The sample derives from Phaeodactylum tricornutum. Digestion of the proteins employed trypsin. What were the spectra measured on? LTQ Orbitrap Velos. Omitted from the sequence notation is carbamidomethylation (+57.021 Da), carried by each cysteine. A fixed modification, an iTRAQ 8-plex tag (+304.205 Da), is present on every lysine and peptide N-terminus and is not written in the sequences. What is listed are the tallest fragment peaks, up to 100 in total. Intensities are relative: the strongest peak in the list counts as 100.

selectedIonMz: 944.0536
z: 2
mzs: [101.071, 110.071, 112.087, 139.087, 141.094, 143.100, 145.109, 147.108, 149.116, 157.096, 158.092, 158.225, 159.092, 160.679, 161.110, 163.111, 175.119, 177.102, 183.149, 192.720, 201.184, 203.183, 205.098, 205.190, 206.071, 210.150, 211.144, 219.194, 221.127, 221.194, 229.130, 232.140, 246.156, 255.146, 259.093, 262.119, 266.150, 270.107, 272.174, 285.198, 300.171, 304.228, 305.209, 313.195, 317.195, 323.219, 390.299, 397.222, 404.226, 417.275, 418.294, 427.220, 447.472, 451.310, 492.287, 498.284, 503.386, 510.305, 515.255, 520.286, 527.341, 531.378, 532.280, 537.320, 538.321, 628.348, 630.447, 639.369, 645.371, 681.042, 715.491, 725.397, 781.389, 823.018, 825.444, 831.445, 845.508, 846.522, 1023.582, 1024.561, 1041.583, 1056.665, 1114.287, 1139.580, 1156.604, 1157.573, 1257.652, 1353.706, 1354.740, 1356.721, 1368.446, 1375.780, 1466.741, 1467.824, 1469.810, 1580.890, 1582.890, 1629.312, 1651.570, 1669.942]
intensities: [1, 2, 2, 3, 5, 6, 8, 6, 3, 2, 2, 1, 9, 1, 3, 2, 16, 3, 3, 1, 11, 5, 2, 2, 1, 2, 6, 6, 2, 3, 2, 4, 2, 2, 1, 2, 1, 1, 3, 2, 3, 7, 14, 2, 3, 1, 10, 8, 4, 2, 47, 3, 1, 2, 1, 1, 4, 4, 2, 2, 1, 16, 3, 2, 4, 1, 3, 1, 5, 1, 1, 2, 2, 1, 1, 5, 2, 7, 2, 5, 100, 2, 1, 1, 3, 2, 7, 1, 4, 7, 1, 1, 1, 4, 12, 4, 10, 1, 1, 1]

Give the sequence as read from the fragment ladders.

Precursor record: m/z 944.0536 | charge 2+ | neutral mass 1886.093 Da.

The y-ion series, read from the C-terminus, with a start of 19.018 (water plus a proton):
y1 175.119: +156.101 = R
y2 246.156: +71.037 = A
y3 317.195: +71.039 = A
y4 404.226: +87.031 = S
y5 532.280: +128.054 = Q
y6 645.371: +113.091 = L/I
y7 831.445: +186.074 = W
y9 1041.583: +210.138 = a gap that may be L/I + P (this step gives no order)
y10 1156.604: +115.021 = D
y11 1257.652: +101.048 = T
y12 1356.721: +99.069 = V
y13 1469.810: +113.089 = L/I
Gap between the last y ion and the whole peptide (MH+): 417.29 = L/I with the terminal +304.21

b fragments, read from the N-terminus, starting with one proton (1.007):
b1 418.294: +417.287 = L/I with the terminal +304.21
b2 531.378: +113.084 = L/I
b3 630.447: +99.069 = V
b5 846.522: +216.075 = a gap that may be D + T, or E + S (this step gives no order)
b7 1056.665: +210.143 = a gap that may be L/I + P (this step gives no order)

These singly charged ions give only part of the sequence: LLVTD[210.143]WLQSAAR. L stands for leucine or isoleucine, which have the same mass.

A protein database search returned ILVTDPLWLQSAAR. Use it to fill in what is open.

PL weighs 210.137, for the gap of 210.143.
Calculated mass 1886.093 Da; observed 1886.093 Da.

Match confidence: secure, 99%
Labelled peaks:
- 101.071: Q immonium
- 112.087: R-17 immonium
- 158.092: y1-17
- 159.092: W immonium
- 175.119: y1
- 183.149: internal-PL-28
- 211.144: internal-PL
- 229.130: y2-17
- 246.156: y2
- 300.171: y3-17
- 317.195: y3
- 390.299: a1
- 397.222: internal-PLW
- 404.226: y4
- 418.294: b1
- 427.220: internal-TDPL
- 503.386: a2
- 510.305: internal-PLWL
- 515.255: y5-17
- 531.378: b2
- 532.280: y5
- 628.348: y6-17
- 630.447: b3
- 645.371: y6
- 725.397: internal-PLWLQS
- 831.445: y7
- 846.522: b5
- 1023.582: y9-18
- 1024.561: y9-17
- 1041.583: y9
- 1056.665: b7
- 1139.580: y10-17
- 1156.604: y10
- 1257.652: y11
- 1356.721: y12
- 1469.810: y13